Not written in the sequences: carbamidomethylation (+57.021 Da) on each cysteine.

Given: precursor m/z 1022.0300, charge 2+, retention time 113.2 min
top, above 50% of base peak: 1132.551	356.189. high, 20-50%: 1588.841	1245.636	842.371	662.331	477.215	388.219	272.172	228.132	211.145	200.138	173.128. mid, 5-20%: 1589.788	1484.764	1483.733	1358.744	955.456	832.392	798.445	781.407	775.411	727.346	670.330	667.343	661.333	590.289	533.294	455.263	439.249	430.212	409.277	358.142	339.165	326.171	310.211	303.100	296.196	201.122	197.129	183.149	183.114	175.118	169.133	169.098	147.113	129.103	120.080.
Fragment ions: {"y10": 1132.55, "b3": 356.19, "a2": 200.14, "y11": 1245.64, "b2": 228.13, "y14": 1588.84, "int(VT-CO)": 173.13, "int(LP)": 211.15, "y6": 662.33, "y5": 533.29, "b4": 455.26, "y12": 1358.74, "y1-H2O": 129.10, "int(PME)": 358.14, "y1": 147.11, "int(VT)": 201.12, "int(LP-CO)": 183.15, "y7": 775.41, "b3-NH3": 339.17, "b6-H2O": 667.34, "int(VT-H2O)": 183.11, "b7-NH3": 781.41, "b7": 798.45}
Suggested sequence: NLQVTELLPMEIESGLEK
How sure: 99%
Theoretical neutral mass: 2042.0606 Da
Share of listed intensity explained: 59%
Backbone bonds with an ion: 10 of 17
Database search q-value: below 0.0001
Neutral mass: 2042.045 Da

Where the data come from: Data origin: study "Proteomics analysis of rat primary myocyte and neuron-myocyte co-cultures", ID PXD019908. Material from Rattus norvegicus was analysed. The digest was prepared with trypsin. Mass spectrometer used: Q Exactive.